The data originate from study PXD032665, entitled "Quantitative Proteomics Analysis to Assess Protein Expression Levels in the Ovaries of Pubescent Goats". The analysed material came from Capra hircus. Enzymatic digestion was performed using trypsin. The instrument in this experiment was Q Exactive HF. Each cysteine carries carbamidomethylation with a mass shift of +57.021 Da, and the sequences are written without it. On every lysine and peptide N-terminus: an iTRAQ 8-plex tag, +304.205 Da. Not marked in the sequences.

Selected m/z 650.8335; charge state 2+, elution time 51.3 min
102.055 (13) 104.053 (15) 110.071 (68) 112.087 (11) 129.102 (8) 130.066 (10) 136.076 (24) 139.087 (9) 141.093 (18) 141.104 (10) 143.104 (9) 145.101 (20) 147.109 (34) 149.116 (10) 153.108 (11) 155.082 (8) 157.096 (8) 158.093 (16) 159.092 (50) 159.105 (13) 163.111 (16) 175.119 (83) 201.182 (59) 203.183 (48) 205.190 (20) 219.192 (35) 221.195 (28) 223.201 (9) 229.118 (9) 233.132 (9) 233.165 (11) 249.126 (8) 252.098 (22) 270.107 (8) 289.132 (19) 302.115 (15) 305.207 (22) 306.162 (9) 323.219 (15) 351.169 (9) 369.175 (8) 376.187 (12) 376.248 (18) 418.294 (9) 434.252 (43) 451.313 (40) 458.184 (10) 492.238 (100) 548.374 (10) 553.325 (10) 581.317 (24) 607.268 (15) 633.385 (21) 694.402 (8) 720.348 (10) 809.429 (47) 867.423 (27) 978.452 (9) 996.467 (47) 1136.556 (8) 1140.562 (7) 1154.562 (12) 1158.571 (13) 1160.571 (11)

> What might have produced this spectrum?
EFIDWMR (prob. 99%)

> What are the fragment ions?
y1 (175.119) | y2 (306.162) | y3 (492.238) | y4 (607.268) | y5 (720.348) | y6 (867.423) | b1 (434.252) | b2 (581.317) | b3 (694.402) | b4 (809.429) | y1-NH3 (158.093) | y2-NH3 (289.132) | a2 (553.325) | FID internal (376.187) | imm. E (102.055) | imm. M (104.053) | imm. R-NH3 (112.087) | imm. W (159.092)

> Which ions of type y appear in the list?
y1, y2, y3, y4, y5 and y6.

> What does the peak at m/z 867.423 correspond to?
The ion y6 gives the peak at m/z 867.423; it corresponds to the last 6 residues (FIDWMR), charge 1+.

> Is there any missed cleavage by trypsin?
Zero.

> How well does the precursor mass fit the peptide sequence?
Calculated m/z: 650.8367; error: -4.9 ppm.